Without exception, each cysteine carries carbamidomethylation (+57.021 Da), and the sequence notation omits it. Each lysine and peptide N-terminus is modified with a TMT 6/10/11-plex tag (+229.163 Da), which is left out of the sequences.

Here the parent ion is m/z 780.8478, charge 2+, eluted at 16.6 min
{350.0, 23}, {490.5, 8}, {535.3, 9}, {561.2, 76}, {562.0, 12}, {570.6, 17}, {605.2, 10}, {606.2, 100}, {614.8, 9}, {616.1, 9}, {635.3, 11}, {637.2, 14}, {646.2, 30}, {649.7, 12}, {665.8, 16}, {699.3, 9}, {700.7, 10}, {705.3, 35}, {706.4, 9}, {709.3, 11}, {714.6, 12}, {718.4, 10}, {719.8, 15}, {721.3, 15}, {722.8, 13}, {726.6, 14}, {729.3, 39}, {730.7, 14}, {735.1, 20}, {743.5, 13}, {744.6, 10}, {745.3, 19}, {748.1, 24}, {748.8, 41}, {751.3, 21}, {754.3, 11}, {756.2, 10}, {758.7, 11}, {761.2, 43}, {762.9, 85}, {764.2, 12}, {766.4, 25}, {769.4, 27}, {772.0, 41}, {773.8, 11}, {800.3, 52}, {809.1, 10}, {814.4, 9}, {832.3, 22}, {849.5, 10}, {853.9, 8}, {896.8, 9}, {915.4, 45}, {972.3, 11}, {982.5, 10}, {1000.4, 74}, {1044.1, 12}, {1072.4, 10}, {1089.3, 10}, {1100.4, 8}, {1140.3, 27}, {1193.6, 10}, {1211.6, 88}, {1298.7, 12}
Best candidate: DSEPAADGPAASED, 0.99
PTMs: only the fixed ones | Formula: C60[13C]4H98N15[15N]O29 | Mass error: +1.3 ppm | Cleavages seen: 8 of 13 | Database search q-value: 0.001 | From protein: Histone-lysine N-methyltransferase 2D (KMT2D, O14686) | Protein's organism: Homo sapiens | Measured neutral mass: 1559.681 Da
Identified fragments: y3+ +SED 350.0, y7+ 646.2, y8+ +D 761.2, y9+ +A 832.3, y11+ +PA 1000.4, b3+ +DSE 561.2, b5+ +PA 729.3, b6+ +A 800.3, b7+ +D 915.4, b8+ +G 972.3, b10+ +PA 1140.3, b11+ +A 1211.6, b12+ +S 1298.7, b11-H2O+ 1193.6, prec-H2O++ 772.0

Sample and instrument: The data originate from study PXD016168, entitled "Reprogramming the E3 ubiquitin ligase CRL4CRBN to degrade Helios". The sample was obtained from Homo sapiens. Sample details: run type: fraction series; strain: Jurkat; material: cells; health: T-cell acute lymphoblastic leukemia cell line; time: 4 hours; tmt channels: vehicle (DMSO) x3, ALV1 1 µM, ALV2 1 µM; fraction: 2. Proteolysis was carried out with trypsin. Precursors were fragmented using CID; instrument: Orbitrap Fusion Lumos. Fragment m/z values are accurate only to about 0.5.